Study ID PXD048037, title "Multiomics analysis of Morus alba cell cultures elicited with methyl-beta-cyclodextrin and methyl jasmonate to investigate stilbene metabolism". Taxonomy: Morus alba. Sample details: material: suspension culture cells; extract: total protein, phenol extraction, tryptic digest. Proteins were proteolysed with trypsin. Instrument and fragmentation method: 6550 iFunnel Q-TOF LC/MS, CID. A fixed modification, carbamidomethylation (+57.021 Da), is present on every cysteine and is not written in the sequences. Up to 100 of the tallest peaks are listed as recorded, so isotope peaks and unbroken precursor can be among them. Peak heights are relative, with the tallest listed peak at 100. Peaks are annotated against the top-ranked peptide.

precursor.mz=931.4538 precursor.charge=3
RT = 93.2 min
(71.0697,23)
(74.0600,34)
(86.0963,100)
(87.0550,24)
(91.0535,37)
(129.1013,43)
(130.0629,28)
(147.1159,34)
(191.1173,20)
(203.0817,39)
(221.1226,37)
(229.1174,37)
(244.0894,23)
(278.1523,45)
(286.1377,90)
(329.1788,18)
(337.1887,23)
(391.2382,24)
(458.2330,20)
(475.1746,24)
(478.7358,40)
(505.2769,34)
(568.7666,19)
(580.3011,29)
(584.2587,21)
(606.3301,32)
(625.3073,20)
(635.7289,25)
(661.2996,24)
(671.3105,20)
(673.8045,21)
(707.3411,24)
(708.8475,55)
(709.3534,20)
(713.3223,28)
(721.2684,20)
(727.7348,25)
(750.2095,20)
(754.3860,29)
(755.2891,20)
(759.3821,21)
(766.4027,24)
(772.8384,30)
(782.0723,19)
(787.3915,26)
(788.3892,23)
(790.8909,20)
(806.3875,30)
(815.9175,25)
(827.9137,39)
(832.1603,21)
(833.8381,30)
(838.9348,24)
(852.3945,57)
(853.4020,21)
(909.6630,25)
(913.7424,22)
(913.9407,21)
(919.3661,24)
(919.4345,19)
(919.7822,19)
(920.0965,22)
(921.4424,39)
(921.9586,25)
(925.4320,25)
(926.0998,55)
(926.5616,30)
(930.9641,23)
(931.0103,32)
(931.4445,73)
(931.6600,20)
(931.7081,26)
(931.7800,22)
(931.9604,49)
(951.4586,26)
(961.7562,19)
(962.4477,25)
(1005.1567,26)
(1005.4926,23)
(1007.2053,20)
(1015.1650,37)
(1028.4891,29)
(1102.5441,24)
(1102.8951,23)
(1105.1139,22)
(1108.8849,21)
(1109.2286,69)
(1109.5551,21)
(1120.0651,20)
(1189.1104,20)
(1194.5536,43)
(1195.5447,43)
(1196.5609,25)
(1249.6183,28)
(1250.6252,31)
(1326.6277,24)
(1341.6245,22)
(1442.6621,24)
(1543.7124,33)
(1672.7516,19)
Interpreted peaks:
* 74.06 = y1++
* 86.10 = immonium L/I
* 87.06 = immonium N
* 129.10 = y1-H2O+
* 278.15 = y2+
* 329.18 = TNL internal
* 391.24 = y3+
* 505.28 = y4+
* 568.77 = b10++
* 606.33 = y5+
* 625.31 = b11++
* 671.31 = y11++
* 713.32 = y12-NH3++
* 787.39 = b7+
* 788.39 = b7+ isotope
* 790.89 = b14-H2O++
* 852.39 = y7+
* 853.40 = y7+ isotope
* 921.44 = b16++
* 925.43 = precursor-H2O+++
* 931.44 = precursor+++
* 931.78 = precursor+++ isotope
* 951.46 = y8+
* 962.45 = b17-NH3++
* 1028.49 = b18++
* 1194.55 = y10+
* 1249.62 = b11+
* 1250.63 = b11+ isotope
* 1341.62 = y11+
* 1442.66 = y12+
* 1543.71 = y13+
Best hit: LKDSQNTFAMLTTFNEVDMTNLMK, probability 98%
Mods: none | Elemental formula: C120H194N30O40S3 | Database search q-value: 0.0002 | Protein match: dihydrolipoyllysine-residue succinyltransferase (L484_011938, W9R4B7) | Location: 211-234